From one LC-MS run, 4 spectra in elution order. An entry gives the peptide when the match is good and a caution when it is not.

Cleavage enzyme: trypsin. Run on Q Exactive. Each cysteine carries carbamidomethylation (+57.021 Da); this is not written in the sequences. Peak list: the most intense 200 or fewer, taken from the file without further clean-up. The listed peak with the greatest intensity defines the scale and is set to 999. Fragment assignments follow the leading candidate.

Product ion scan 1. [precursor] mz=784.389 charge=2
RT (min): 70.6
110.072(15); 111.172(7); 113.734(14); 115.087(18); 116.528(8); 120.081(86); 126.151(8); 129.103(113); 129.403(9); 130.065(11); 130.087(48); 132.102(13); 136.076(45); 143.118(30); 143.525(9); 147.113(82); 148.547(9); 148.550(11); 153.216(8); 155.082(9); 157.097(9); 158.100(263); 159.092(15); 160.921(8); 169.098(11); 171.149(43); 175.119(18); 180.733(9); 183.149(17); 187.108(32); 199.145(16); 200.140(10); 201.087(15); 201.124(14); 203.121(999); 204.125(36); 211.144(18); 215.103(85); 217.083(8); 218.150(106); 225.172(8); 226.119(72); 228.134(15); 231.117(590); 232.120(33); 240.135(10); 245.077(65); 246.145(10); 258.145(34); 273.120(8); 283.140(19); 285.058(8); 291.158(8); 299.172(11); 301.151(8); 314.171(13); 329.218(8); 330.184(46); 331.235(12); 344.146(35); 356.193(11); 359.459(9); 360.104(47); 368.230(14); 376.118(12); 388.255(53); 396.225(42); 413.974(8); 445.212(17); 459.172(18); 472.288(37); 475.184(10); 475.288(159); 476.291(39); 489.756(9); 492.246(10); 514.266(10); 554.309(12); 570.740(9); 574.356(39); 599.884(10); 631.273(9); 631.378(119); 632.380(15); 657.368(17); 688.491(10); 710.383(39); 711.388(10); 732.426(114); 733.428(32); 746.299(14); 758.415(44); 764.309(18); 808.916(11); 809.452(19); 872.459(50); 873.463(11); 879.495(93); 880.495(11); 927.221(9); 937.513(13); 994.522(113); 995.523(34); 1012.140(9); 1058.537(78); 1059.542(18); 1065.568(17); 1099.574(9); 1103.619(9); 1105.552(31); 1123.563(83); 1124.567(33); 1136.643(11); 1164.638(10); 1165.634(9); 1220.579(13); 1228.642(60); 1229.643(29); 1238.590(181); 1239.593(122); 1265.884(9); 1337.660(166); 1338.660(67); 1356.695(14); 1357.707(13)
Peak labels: none made
Assignment: no reliable match
Neutral mass: 1566.763 Da

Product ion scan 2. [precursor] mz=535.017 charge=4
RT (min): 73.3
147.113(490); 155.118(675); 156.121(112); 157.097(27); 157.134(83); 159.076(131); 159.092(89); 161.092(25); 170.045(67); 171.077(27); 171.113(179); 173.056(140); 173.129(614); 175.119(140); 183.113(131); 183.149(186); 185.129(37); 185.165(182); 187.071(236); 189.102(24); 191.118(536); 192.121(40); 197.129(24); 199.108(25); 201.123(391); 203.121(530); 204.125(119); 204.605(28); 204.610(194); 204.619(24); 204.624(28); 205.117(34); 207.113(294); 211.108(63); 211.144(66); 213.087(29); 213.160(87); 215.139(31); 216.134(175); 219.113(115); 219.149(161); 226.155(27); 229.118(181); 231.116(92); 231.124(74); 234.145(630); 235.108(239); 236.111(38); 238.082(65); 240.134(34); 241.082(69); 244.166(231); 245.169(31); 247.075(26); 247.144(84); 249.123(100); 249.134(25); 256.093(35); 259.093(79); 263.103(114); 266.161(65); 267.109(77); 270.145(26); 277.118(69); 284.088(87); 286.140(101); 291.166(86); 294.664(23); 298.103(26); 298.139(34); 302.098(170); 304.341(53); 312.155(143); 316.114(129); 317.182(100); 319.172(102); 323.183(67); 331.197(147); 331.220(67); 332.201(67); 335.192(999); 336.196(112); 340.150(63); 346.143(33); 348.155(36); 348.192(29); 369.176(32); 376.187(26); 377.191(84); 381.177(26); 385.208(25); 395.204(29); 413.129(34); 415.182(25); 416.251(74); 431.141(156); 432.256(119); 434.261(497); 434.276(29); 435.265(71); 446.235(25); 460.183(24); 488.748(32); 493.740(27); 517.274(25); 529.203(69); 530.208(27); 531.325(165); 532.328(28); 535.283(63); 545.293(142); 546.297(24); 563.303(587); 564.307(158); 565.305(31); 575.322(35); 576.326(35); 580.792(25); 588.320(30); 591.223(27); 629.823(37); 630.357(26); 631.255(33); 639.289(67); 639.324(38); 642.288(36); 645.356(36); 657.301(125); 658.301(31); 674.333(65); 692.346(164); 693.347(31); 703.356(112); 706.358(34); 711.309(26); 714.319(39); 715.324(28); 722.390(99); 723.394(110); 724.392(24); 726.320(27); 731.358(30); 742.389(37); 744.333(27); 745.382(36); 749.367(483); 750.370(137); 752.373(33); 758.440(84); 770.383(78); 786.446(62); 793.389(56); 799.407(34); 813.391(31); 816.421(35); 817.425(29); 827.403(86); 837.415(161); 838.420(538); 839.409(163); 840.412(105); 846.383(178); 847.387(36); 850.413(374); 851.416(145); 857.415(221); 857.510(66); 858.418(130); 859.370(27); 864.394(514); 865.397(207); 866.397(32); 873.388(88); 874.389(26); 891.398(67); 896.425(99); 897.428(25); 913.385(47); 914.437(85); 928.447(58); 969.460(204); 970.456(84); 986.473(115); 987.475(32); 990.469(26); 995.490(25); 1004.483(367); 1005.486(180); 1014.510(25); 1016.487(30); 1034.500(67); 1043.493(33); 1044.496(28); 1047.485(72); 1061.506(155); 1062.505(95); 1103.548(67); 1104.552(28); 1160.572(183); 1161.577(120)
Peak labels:
y1 +K	147.113
y2 +S	234.145
y3 +T	335.192
y4 +V	434.261
y5 +E	563.303
y6 +Q(+0.98)	692.346
y7 +G	749.367
y8 +D	864.394
y10 +GI	1034.500
b2 +KH	266.161
b3 +E	395.204
b5 +FD	657.301
b6 +I	770.383
b7 +S	857.415
b8 +F	1004.483
b9 +V	1103.548
b10 +G	1160.572
b10^2	580.792
y2-18	216.134
y3-18	317.182
y3-18^2	159.092
y4-18	416.251
y5-18	545.293
y6-18	674.333
y7-18	731.358
y8-18	846.383
y10-18	1016.487
b2-17	249.134
b3-18	377.191
b3-18^2	189.102
b5-18	639.289
b6-18	752.373
b7-18	839.409
b8-18	986.473
b8-18^2	493.740
a6	742.389
int(GID)	286.140
int(GQ(+0.98)E-18)	298.103
int(DGQ(+0.98))	302.098
int(GQ(+0.98)E)	316.114
int(ISF)	348.192
int(FDI)	376.187
int(VGID)	385.208
int(IDGQ(+0.98))	415.182
int(DGQ(+0.98)E)	431.141
int(HEFD)	529.203
y3 isotope	336.196
y4 isotope	435.265
int(HEFD) isotope	530.208
y5-18 isotope	546.297
y5 isotope	564.307
b5 isotope	658.301
y6 isotope	693.347
y7 isotope	750.370
b7-18 isotope	840.412
y8-18 isotope	847.387
b7 isotope	858.418
y8 isotope	865.397
y8 2nd isotope	866.397
b8-18 isotope	987.475
b8 isotope	1005.486
b9 isotope	1104.552
b10 isotope	1161.577
Assignment: KHEFDISFVGIDGQ(+0.98)EVTSK
Assignment confidence: 0.99
Backbone bonds with an ion: 16 of 18
Neutral mass: 2136.039 Da
Order taken from the database: K1-H2, F4-D5

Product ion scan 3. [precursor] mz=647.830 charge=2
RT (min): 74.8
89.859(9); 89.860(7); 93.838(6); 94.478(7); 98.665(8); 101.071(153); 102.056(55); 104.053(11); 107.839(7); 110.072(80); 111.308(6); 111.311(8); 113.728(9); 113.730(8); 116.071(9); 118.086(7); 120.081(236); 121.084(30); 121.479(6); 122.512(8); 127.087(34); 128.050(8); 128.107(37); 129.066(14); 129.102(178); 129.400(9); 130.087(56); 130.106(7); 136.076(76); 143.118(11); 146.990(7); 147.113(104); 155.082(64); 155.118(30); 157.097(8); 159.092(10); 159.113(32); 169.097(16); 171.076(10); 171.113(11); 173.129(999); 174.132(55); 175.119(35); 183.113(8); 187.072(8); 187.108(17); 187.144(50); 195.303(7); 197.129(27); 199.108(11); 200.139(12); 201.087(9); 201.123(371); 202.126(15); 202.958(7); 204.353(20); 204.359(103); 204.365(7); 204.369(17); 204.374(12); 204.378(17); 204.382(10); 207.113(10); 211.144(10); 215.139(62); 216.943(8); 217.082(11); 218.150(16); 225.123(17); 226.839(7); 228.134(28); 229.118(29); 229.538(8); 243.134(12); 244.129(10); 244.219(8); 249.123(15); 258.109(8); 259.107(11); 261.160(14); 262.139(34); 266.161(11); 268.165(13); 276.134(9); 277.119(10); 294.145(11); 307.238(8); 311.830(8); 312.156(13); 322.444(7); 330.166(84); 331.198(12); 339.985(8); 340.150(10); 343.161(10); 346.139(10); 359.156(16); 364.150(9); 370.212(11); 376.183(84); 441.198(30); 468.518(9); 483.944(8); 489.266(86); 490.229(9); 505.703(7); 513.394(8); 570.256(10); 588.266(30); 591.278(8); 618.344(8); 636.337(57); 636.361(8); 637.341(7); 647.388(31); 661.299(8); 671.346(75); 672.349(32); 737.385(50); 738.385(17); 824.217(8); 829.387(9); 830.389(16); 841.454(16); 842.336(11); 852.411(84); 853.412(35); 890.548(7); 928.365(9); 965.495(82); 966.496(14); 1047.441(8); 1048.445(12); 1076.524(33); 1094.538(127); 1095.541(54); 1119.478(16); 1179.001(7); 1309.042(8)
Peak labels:
y1 +K	147.113
y2 +D	262.139
y3 +N	376.183
y4 +L	489.266
y5 +F	636.337
y6 +T	737.385
y7 +D	852.411
y8 +L	965.495
y9 +E	1094.538
b2 +TV	201.123
b3 +E	330.166
y1-18	129.102
y1-17	130.087
y2-18	244.129
y3-17	359.156
y9-18	1076.524
b2-18	183.113
b3-18	312.156
a2	173.129
int(LN-28)	200.139
int(EL-28)	215.139
int(DT)	217.082
int(EL-18)	225.123
int(LN)	228.134
int(VE)	229.118
int(EL)	243.134
int(TF)	249.123
int(FL)	261.160
int(LND)	343.161
int(DTF-18)	346.139
int(DTF)	364.150
int(FLND)	490.229
Imm-E	102.056
Imm-F	120.081
Imm-F isotope	121.084
y1-18 isotope	130.106
a2 isotope	174.132
b2 isotope	202.126
y5 isotope	637.341
y6 isotope	738.385
y7 isotope	853.412
y8 isotope	966.496
y9 isotope	1095.541
Assignment: TVELDTFLNDK
Assignment confidence: 0.99
Backbone bonds with an ion: 9 of 10
Neutral mass: 1293.645 Da
Order taken from the database: T1-V2

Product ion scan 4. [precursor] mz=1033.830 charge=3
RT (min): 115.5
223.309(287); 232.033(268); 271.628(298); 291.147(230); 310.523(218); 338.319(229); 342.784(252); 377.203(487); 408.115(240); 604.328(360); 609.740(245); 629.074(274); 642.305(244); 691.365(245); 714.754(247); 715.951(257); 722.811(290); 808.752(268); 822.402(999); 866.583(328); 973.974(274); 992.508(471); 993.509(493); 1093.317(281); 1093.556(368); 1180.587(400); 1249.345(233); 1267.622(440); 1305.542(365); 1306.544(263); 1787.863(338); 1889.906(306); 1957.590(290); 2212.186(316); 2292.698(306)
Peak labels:
y3 +TEK	377.203
y6 +AGV	604.328
y7 +S	691.365
y8 +M	822.402
y10 +GI	992.508
y11 +T	1093.556
y12 +S	1180.587
y13 +S	1267.622
b12	1305.542
y10 isotope	993.509
b12 isotope	1306.544
Assignment: WSGSEIVDEMGNIVSGGLSSTGIMSAGVTEK selected as M+1
Assignment confidence: 0.90
Backbone bonds with an ion: 9 of 30
Neutral mass: 3098.468 Da (M+1 peak)
Order taken from the database: W1-N12, I13-L18, G22-I23, A26-V28, T29-K31